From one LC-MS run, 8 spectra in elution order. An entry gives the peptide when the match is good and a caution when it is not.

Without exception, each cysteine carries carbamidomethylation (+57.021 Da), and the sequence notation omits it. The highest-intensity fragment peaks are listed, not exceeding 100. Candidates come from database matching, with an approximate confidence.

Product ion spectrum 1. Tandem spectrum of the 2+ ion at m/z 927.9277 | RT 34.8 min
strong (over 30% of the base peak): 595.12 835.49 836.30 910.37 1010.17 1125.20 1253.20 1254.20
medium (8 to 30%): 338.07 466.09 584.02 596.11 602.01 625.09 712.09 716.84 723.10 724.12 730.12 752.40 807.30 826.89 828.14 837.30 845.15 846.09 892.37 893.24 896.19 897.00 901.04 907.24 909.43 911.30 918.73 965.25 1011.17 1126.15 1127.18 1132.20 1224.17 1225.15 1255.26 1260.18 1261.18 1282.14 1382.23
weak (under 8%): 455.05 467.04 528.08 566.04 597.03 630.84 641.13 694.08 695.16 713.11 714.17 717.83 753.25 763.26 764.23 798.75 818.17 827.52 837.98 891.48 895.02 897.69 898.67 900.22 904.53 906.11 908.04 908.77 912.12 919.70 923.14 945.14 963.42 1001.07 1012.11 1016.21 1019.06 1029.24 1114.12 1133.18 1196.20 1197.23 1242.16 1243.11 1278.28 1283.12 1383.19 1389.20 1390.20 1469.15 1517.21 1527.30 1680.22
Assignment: AIGSGSEGADSSLQEQYR (confidence 0.99)
PTMs: none; Precursor mass error: +0.9 ppm; Matched intensity: 56%; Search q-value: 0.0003
Matched peaks: y2 = 338.07; b6-H2O = 455.05; y3 = 466.09; y3 M+1 = 467.04; b7-H2O = 584.02; y4 = 595.12; y4 M+1 = 596.11; b7 = 602.01; b8-H2O = 641.13; b9-H2O = 712.09; b9-H2O M+1 = 713.11; y5 = 723.10; b9 = 730.12; y15(2+) = 807.30; y6-H2O = 818.17; y16(2+) = 835.49; y6 = 836.30; y6 M+1 = 837.30; b10 = 845.15; b10 M+1 = 846.09; y17(2+) = 892.37; precursor-H2O(2+) = 918.73; y7 = 923.14; b12-H2O = 1001.07; y8 = 1010.17; y8 M+1 = 1011.17; b12 = 1019.06; y9 = 1125.20; y9 M+1 = 1126.15; b13 = 1132.20; b13 M+1 = 1133.18; y10 = 1196.20; y11 = 1253.20; y11 M+1 = 1254.20; b14 = 1260.18; b14 M+1 = 1261.18; y12 = 1382.23; y12 M+1 = 1383.19

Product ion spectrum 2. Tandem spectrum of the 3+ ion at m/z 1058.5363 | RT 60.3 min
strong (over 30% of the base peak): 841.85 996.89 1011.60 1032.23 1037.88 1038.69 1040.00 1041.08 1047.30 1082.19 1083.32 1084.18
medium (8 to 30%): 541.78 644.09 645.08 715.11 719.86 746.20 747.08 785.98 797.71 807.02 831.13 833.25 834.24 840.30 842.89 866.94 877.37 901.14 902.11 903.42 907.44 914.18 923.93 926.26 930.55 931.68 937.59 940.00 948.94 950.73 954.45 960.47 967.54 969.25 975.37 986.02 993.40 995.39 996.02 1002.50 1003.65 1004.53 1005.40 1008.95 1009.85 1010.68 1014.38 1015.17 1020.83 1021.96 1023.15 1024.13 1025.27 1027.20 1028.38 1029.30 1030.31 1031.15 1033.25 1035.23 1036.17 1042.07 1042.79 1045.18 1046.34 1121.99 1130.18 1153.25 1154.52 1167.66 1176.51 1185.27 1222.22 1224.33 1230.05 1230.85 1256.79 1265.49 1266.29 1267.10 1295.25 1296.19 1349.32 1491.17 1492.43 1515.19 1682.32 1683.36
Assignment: RNVEDLIMNVGAGGGGAAPVAAAPAGAAAPAAEEK (confidence 0.90)
PTMs: none; Precursor mass error: -2.0 ppm; Matched intensity: 7%; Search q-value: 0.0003
Matched peaks: b18(2+) = 841.85; b20(2+) = 940.00; b8-NH3 = 954.45; y26(2+) = 1045.18; y28(2+) or b10-NH3 = 1167.66; y29(2+) = 1224.33; b28(2+) = 1230.05

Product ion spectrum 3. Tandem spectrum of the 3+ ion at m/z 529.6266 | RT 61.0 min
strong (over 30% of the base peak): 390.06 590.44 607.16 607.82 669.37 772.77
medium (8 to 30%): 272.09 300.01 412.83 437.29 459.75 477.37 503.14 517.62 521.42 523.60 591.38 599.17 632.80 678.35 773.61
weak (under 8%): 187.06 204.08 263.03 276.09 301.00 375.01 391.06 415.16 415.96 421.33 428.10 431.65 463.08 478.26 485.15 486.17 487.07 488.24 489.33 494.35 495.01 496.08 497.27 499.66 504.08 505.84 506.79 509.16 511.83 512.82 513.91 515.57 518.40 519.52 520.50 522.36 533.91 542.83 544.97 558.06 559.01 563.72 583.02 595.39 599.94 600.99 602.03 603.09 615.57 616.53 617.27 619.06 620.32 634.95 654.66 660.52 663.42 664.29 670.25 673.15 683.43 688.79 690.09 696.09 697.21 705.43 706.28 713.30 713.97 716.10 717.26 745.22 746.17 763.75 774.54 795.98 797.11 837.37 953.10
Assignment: ELKETLQEILGEGK (confidence 0.55)
Matched peaks: y2 = 204.08; y4 = 390.06; y4 M+1 = 391.06; b7-H2O(2+) = 412.83; y8(2+) = 437.29; b8-H2O(2+) = 477.37; y5 = 503.14; y5 M+1 = 504.08; precursor-H2O(3+) = 523.60; b10-H2O(2+) = 590.44; b10(2+) or y6-NH3 = 599.17; y7 = 745.22

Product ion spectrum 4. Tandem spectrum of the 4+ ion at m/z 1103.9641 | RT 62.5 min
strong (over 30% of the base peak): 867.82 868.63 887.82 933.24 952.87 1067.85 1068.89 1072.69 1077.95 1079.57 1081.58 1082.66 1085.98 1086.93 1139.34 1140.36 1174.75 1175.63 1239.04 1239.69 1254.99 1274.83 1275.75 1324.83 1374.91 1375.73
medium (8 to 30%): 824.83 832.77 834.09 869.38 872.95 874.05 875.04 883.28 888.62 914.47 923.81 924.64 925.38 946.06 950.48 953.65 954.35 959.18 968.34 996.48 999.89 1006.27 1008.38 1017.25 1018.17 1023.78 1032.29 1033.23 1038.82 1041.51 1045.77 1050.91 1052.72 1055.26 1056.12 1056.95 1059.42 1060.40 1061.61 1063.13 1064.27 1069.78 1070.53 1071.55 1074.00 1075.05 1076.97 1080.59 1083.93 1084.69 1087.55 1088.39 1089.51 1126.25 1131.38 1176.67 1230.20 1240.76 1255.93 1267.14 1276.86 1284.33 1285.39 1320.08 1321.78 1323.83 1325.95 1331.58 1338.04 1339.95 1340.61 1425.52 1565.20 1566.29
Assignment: YPDEKDGQVSDEAMVTVAEADEEGIPEEEEEYHDASDER (confidence 0.90)
PTMs: none; Precursor mass error: +1.8 ppm; Matched intensity: 20%; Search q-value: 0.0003
Matched peaks: b8 or b17(2+) = 933.24; b19(2+) = 1033.23; b20(2+) = 1068.89; b21(2+) = 1126.25; y19(2+) = 1139.34; y21(2+) = 1239.69; b23(2+) = 1254.99; y22(2+) or b24-H2O(2+) = 1274.83; y23(2+) = 1324.83; y24(2+) = 1374.91

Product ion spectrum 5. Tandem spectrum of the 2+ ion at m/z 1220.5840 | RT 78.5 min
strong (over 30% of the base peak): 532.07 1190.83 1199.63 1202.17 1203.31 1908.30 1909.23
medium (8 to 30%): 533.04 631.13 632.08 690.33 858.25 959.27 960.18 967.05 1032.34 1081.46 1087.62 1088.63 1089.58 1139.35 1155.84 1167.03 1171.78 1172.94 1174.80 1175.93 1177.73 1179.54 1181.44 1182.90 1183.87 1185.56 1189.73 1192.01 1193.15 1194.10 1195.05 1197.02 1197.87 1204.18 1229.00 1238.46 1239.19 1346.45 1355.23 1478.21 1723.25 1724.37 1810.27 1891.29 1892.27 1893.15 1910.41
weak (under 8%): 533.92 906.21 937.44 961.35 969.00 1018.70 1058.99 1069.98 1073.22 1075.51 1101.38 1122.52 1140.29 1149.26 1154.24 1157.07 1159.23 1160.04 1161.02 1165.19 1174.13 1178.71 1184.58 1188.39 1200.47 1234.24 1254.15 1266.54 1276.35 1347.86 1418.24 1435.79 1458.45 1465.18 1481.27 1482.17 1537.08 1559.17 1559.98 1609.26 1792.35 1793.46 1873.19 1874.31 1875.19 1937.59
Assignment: FDGALNVDMNEFQTNLVPYPR (confidence 0.90)
PTMs: none; Precursor mass error: +0.2 ppm; Matched intensity: 20%; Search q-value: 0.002
Matched peaks: y4 = 532.07; y4 M+1 = 533.04; y5 = 631.13; y5 M+1 = 632.08; y7 = 858.25; y8 = 959.27; y8 M+1 = 960.18; y16(2+) = 969.00; y9 = 1087.62; y9 M+1 = 1088.63; y19(2+) = 1089.58; b11-H2O = 1188.39; y11-NH3 = 1346.45; b13 = 1481.27; b13 M+1 = 1482.17

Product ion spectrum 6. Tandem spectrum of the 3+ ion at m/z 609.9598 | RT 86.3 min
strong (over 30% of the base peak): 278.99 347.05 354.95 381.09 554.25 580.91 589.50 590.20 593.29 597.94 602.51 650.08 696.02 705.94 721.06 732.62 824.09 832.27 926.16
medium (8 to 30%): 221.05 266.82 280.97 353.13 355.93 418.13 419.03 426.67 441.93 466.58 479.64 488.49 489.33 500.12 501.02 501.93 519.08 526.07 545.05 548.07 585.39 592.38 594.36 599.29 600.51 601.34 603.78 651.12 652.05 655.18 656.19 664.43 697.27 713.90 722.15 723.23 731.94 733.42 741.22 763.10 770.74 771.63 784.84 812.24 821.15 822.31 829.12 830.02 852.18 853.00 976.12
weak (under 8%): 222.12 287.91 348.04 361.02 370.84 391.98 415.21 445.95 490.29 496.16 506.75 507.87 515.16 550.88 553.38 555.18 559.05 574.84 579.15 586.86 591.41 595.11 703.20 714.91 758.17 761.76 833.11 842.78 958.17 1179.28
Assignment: DATNVEQAFMAMTASIK (confidence 0.90); or DATNVEQAFMAMTSAIK (confidence 0.10)
PTMs: none; Precursor mass error: +1.8 ppm; Matched intensity: 33%; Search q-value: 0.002
Matched peaks (best match): b3 = 287.91; y3 = 347.05; y7(2+) = 361.02; b8(2+) = 415.21; y4 = 418.13; y8(2+) = 426.67; b9-H2O(2+) = 479.64; b9(2+) = 488.49; y9(2+) = 500.12; b5 = 501.02; b5 M+1 = 501.93; y5 = 519.08; b10-H2O(2+) = 545.05; b10(2+) = 554.25; b11(2+) = 590.20; precursor-H2O(3+) = 603.78; y6 = 650.08; b12(2+) or y12-H2O(2+) = 655.18; y12(2+) = 664.43; y7-H2O = 703.20; b13(2+) = 705.94; y13(2+) = 713.90; y7 = 721.06; b14(2+) or b7-NH3 = 741.22; b7 = 758.17; y14-H2O(2+) = 761.76; y14(2+) = 770.74; b15(2+) = 784.84; y15(2+) = 821.15; b8 = 829.12; b16-H2O(2+) = 832.27; y8 = 852.18; y8 M+1 = 853.00; b9-H2O = 958.17; b9 = 976.12

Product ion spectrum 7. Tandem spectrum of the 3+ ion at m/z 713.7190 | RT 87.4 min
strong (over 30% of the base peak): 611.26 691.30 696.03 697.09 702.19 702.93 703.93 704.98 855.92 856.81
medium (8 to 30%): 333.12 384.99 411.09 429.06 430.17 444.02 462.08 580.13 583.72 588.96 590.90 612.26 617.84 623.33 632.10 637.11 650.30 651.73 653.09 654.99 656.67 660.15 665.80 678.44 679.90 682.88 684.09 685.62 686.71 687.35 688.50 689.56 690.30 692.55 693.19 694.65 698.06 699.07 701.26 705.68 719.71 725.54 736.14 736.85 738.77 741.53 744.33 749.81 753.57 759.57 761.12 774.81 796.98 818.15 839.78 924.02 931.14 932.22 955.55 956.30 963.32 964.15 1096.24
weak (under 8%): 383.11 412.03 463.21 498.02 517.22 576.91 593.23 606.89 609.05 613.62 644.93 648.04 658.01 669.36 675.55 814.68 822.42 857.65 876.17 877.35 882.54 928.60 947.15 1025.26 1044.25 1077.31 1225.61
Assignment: IDTVPELPLVVSDAVESVEK (confidence 0.90)
PTMs: none; Precursor mass error: -0.3 ppm; Matched intensity: 13%; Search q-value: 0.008
Matched peaks: y4 = 462.08; b11(2+) = 588.96; y6 = 690.30; b14(2+) = 725.54; y7-NH3 = 744.33; b16(2+) = 839.78; y16(2+) = 855.92; y18-H2O(2+) = 947.15; y18(2+) = 956.30; y9 = 963.32

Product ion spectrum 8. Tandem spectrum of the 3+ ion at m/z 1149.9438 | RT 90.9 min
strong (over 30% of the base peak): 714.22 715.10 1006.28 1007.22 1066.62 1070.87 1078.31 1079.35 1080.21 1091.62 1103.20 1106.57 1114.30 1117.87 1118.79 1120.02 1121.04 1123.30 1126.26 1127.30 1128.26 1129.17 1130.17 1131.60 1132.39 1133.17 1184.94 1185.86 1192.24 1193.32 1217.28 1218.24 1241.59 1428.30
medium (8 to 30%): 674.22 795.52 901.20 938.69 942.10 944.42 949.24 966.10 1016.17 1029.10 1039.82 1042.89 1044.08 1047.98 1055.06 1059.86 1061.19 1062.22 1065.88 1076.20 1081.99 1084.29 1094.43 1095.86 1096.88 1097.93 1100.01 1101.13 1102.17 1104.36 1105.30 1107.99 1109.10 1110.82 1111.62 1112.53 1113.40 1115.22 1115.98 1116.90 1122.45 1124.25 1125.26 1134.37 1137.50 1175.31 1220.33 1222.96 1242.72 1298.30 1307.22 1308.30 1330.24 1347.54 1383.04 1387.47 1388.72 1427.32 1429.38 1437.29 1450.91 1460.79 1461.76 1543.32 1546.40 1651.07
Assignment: TLANQPEVLLLDEPTSALDPISTQNIEDALVK (confidence 0.90)
PTMs: none; Precursor mass error: +1.8 ppm; Matched intensity: 20%; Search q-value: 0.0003
Matched peaks: y6 = 674.22; y8 = 901.20; y19(2+) = 1006.28; y9 = 1029.10; y20(2+) = 1070.87; b10 = 1079.35; y21(2+) = 1128.26; y22(2+) = 1184.94; b11 = 1192.24; b11 M+1 = 1193.32; y11 = 1217.28; y23(2+) = 1241.59; y24(2+) = 1298.30; y25(2+) = 1347.54; b26(2+) = 1387.47; y13 = 1427.32; y27(2+) = 1460.79; b31(2+) = 1651.07

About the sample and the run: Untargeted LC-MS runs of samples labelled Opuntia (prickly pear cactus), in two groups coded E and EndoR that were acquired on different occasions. Enzyme used for proteolysis: trypsin. Precursors were fragmented using CID. MS2 resolution: low (0.5 m/z tolerance).